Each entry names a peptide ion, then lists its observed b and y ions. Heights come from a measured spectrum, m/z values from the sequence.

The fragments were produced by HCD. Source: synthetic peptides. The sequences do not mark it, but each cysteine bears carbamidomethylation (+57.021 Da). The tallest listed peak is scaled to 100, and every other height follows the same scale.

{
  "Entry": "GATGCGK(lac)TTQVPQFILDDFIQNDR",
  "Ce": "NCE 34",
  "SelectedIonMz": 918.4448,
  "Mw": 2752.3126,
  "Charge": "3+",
  "mass": [129.07, 175.12, 230.11, 290.15, 404.19, 504.19, 532.25, 645.33, 792.40, 810.90, 907.43, 1022.45, 1135.54, 1248.62, 1395.69, 1523.75, 1620.80],
  "RelativeIntensity": [3, 25, 9, 5, 16, 4, 33, 20, 42, 7, 39, 72, 100, 36, 35, 4, 21],
  "annotation": ["b2", "y1", "b3", "y2", "y3", "b6", "y4", "y5", "y6", "y13++", "y7", "y8", "y9", "y10", "y11", "y12", "y13"]
}

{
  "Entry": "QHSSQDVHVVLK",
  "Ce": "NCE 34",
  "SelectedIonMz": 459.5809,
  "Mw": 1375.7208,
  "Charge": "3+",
  "mass": [147.11, 260.20, 266.12, 298.20, 347.73, 359.27, 440.19, 458.33, 595.39, 694.46, 809.49],
  "RelativeIntensity": [100, 53, 11, 65, 22, 30, 7, 28, 31, 10, 16],
  "annotation": ["y1", "y2", "b2", "y5++", "y6++", "y3", "b4", "y4", "y5", "y6", "y7"]
}

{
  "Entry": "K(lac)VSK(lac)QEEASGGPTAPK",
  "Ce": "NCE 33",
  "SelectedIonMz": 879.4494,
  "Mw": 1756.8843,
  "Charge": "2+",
  "mass": [147.11, 244.17, 300.19, 315.20, 387.22, 416.25, 513.30, 570.32, 586.28, 587.34, 627.35, 686.34, 714.38, 715.40, 729.86, 785.42, 844.44, 914.46, 973.48, 1043.50, 1044.52, 1171.56, 1188.57, 1245.60, 1371.68, 1458.71, 1557.78],
  "RelativeIntensity": [7, 58, 48, 15, 35, 2, 19, 16, 1, 7, 25, 3, 37, 10, 2, 35, 5, 34, 3, 60, 16, 55, 1, 2, 25, 100, 9],
  "annotation": ["y1", "y2", "b2", "y3", "b3", "y4", "y5", "y6", "y12++", "b4", "y7", "y13++", "y8", "b5", "y14++", "y9", "b6", "y10", "b7", "y11", "b8", "y12", "b10", "b11", "y13", "y14", "y15"]
}

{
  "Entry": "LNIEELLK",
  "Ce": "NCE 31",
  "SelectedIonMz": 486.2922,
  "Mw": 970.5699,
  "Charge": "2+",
  "mass": [147.11, 228.13, 260.20, 341.22, 372.73, 373.28, 502.32, 599.30, 631.37, 712.39, 744.45, 858.49],
  "RelativeIntensity": [36, 100, 28, 2, 1, 18, 38, 13, 46, 2, 89, 65],
  "annotation": ["y1", "b2", "y2", "b3", "y6++", "y3", "y4", "b5", "y5", "b6", "y6", "y7"]
}

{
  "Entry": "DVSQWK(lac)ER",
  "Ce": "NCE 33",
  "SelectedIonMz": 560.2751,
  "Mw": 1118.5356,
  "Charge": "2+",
  "mass": [175.12, 215.10, 302.13, 304.16, 345.68, 430.19, 453.23, 504.28, 616.27, 690.36, 818.42, 905.45],
  "RelativeIntensity": [19, 26, 4, 14, 2, 1, 2, 35, 1, 78, 21, 100],
  "annotation": ["y1", "b2", "b3", "y2", "y4++", "b4", "y6++", "y3", "b5", "y4", "y5", "y6"]
}

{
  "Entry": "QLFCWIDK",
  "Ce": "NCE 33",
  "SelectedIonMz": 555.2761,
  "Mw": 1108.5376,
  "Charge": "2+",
  "mass": [147.11, 242.15, 262.14, 361.17, 375.22, 389.22, 434.70, 561.30, 721.33, 868.40, 963.44, 981.49],
  "RelativeIntensity": [48, 18, 100, 5, 46, 15, 7, 63, 69, 83, 3, 12],
  "annotation": ["y1", "b2", "y2", "y5++", "y3", "b3", "y6++", "y4", "y5", "y6", "b7", "y7"]
}

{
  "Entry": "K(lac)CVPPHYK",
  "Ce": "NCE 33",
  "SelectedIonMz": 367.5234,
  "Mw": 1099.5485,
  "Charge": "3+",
  "mass": [147.11, 310.18, 321.17, 447.24, 544.29, 641.34],
  "RelativeIntensity": [73, 73, 53, 77, 100, 94],
  "annotation": ["y1", "y2", "y5++", "y3", "y4", "y5"]
}

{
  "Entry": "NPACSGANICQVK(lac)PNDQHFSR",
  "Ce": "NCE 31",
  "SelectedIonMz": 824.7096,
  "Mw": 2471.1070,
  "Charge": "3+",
  "mass": [175.12, 212.10, 262.15, 273.64, 283.14, 409.22, 452.21, 500.73, 546.28, 587.22, 600.79, 650.33, 674.34, 714.35, 789.36, 842.38, 903.41, 907.93, 971.96, 1000.46, 1149.51, 1173.48, 1179.54, 1200.58, 1272.55, 1299.64, 1427.70, 1472.66, 1569.71],
  "RelativeIntensity": [10, 23, 10, 1, 11, 7, 6, 26, 9, 1, 19, 1, 12, 3, 5, 3, 4, 1, 1, 100, 1, 1, 3, 25, 2, 8, 3, 1, 1],
  "annotation": ["y1", "b2", "y2", "y4++", "b3", "y3", "y7++", "y8++", "y4", "b6", "y9++", "y10++", "y5", "y11++", "y6", "b15++", "y7", "y14++", "y16++", "y8", "b20++", "b11", "y20++", "y9", "b12", "y10", "y11", "b13", "b14"]
}

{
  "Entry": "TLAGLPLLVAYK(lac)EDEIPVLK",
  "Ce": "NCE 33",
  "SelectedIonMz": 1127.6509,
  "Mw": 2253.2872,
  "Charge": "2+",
  "mass": [147.11, 215.14, 260.20, 286.18, 343.20, 359.27, 456.28, 456.32, 553.33, 569.40, 666.42, 698.44, 779.50, 813.47, 900.00, 900.01, 942.51, 1142.63, 1305.69, 1376.73, 1475.80, 1588.88, 1798.98, 1799.02],
  "RelativeIntensity": [8, 22, 20, 7, 35, 3, 10, 100, 4, 9, 4, 7, 4, 9, 2, 2, 12, 14, 22, 35, 20, 10, 32, 32],
  "annotation": ["y1", "b2", "y2", "b3", "b4", "y3", "b5", "y4", "b6", "y5", "b7", "y6", "b8", "y7", "b16++", "y15++", "y8", "y9", "y10", "y11", "y12", "y13", "b16", "y15"]
}

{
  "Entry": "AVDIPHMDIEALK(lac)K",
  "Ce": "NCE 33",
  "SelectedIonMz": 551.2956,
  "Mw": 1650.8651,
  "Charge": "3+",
  "mass": [147.11, 171.11, 286.14, 347.23, 460.31, 531.35, 578.81, 627.33, 660.39, 683.87, 741.39, 773.48, 888.50, 1019.54, 1156.60, 1253.66],
  "RelativeIntensity": [25, 30, 16, 28, 9, 17, 50, 100, 8, 4, 11, 8, 21, 40, 11, 12],
  "annotation": ["y1", "b2", "b3", "y2", "y3", "y4", "y9++", "y10++", "y5", "y11++", "y12++", "y6", "y7", "y8", "y9", "y10"]
}

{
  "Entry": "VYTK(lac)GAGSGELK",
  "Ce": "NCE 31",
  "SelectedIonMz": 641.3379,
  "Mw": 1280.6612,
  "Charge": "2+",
  "mass": [147.11, 260.20, 263.14, 331.18, 364.19, 389.24, 446.26, 447.22, 459.75, 510.27, 533.29, 564.30, 590.31, 591.80, 621.32, 661.35, 692.36, 718.37, 749.38, 836.41, 918.49, 1019.54, 1022.48, 1135.56, 1182.60],
  "RelativeIntensity": [16, 17, 37, 1, 9, 2, 8, 5, 10, 20, 6, 1, 19, 4, 1, 15, 1, 100, 1, 1, 30, 49, 1, 1, 4],
  "annotation": ["y1", "y2", "b2", "y7++", "b3", "y3", "y4", "b9++", "y9++", "y10++", "y5", "b4", "y6", "y11++", "b5", "y7", "b6", "y8", "b7", "b8", "y9", "y10", "b10", "b11", "y11"]
}

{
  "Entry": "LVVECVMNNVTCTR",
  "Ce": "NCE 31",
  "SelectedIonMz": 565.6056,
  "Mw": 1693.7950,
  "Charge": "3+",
  "mass": [175.12, 213.16, 269.13, 276.17, 312.23, 436.20, 441.27, 498.22, 537.24, 601.30, 636.31, 700.37, 750.36, 831.41, 864.40, 945.45, 995.44, 1059.50, 1094.51, 1254.54],
  "RelativeIntensity": [6, 29, 7, 5, 6, 19, 2, 2, 100, 13, 16, 11, 14, 3, 21, 2, 8, 3, 1, 1],
  "annotation": ["y1", "b2", "y4++", "y2", "b3", "y3", "b4", "y8++", "y4", "b5", "y5", "b6", "y6", "b7", "y7", "b8", "y8", "b9", "y9", "y10"]
}

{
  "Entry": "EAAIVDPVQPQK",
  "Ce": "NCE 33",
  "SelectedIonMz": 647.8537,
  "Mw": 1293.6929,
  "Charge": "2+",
  "mass": [147.11, 201.09, 272.12, 275.17, 348.71, 372.22, 385.21, 500.28, 599.35, 696.40, 811.43, 910.50, 1023.58, 1094.62],
  "RelativeIntensity": [48, 30, 65, 3, 6, 100, 13, 9, 5, 88, 47, 58, 14, 8],
  "annotation": ["y1", "b2", "b3", "y2", "y6++", "y3", "b4", "y4", "y5", "y6", "y7", "y8", "y9", "y10"]
}

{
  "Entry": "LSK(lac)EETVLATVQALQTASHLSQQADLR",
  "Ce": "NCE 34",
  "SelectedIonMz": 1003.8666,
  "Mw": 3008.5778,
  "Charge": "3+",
  "mass": [175.12, 201.12, 288.20, 330.17, 401.24, 403.23, 474.27, 530.28, 534.28, 577.80, 602.33, 613.32, 659.32, 663.84, 727.87, 730.38, 760.37, 784.41, 817.42, 819.93, 859.44, 883.96, 930.50, 933.50, 972.52, 984.02, 1019.54, 1043.56, 1067.56, 1076.08, 1125.61, 1154.59, 1176.14, 1225.63, 1240.66, 1305.18, 1326.68, 1454.73, 1567.82, 1638.86, 1766.91, 1865.98, 1967.03],
  "RelativeIntensity": [20, 14, 100, 34, 16, 10, 9, 17, 4, 1, 11, 6, 6, 5, 3, 12, 5, 6, 51, 11, 6, 10, 34, 12, 3, 16, 26, 3, 40, 23, 7, 48, 9, 41, 5, 6, 52, 47, 30, 30, 18, 5, 3],
  "annotation": ["y1", "b2", "y2", "b5++", "b3", "y3", "y4", "b4", "y9++", "y10++", "y5", "y11++", "b5", "y12++", "y13++", "y6", "b6", "y14++", "y7", "y15++", "b7", "y16++", "y8", "y17++", "b8", "y18++", "y19++", "b9", "y9", "y20++", "y21++", "y10", "y22++", "y11", "y23++", "y24++", "y12", "y13", "y14", "y15", "y16", "y17", "y18"]
}